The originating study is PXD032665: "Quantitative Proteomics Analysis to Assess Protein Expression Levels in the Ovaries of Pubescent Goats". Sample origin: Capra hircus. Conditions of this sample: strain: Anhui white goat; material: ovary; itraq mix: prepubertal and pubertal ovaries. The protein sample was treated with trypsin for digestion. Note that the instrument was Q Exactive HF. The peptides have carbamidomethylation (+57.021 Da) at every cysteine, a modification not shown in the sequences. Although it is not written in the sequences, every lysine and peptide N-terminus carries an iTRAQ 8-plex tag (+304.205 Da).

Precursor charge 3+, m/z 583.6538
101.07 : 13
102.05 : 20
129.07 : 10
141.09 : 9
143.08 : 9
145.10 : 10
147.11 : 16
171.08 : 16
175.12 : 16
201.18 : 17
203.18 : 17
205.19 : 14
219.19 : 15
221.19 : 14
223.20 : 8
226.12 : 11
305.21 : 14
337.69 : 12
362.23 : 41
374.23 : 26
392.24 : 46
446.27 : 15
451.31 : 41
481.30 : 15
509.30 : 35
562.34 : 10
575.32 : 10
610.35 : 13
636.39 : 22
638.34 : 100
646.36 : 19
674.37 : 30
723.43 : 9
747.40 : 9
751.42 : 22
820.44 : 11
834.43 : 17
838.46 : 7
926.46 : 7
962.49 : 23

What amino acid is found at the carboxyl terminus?
R, arginine.

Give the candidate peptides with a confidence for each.
SPQGLGASTAEISAR
Estimated confidence: 0.99

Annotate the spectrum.
* 175.12 = y_1+
* 446.27 = y_4+
* 575.32 = y_5+
* 646.36 = y_6+
* 747.40 = y_7+
* 834.43 = y_8+
* 962.49 = y_10+
* 392.24 = b_1+
* 674.37 = b_4+
* 101.07 = imm Q
* 102.05 = imm E

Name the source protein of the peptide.
Receptor-type tyrosine-protein phosphatase delta (PTPRD, A0A452F0E6), residues 576 to 590 (other genes whose proteins hold it: 10).

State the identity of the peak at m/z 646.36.
At m/z 646.36 the ion is y_6+, which denotes the last 6 residues (AEISAR), charge 1+.

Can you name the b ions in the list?
b1 and b4.